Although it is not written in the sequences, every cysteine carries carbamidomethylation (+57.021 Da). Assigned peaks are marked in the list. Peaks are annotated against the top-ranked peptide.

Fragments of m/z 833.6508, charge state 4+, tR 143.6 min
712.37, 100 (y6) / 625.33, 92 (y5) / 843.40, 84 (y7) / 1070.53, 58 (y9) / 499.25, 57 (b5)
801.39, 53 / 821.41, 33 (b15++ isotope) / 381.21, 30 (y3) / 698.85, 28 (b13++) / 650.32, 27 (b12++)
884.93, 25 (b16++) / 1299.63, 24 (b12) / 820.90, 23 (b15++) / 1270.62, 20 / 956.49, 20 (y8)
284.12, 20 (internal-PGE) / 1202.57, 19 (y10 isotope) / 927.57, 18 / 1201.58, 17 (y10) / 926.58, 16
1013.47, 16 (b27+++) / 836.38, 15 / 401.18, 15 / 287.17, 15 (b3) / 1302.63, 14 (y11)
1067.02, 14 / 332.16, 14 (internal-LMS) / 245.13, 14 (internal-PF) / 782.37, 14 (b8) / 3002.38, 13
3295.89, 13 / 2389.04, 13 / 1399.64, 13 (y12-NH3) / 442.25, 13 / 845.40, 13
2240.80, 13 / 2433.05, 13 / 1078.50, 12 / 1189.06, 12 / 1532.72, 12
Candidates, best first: {"TGKPDPGEVFRDPPFQFNTMNLMSPFSFK": "confident, 99%"}
Calculated mass: 3330.5842 Da
Precursor mass error: -3.0 ppm
Matched intensity: 73%
Backbone bonds with an ion: 16 of 28
Precursor neutral mass: 3330.574 Da
Order not fixed by the main ion series: T1-K3, P4-D5, P6-E8, V9-D12, P14-F15, F17-N18, P25-F26, F28-K29

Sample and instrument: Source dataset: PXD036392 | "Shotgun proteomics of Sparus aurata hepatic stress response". Taxon: Sparus aurata. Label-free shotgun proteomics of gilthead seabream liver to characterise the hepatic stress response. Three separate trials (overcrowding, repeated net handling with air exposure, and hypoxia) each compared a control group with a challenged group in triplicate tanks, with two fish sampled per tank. Sample details: material: liver; trial: net handling; time: 45 days. Digestion of the proteins employed trypsin. The mass spectrometer was Q Exactive.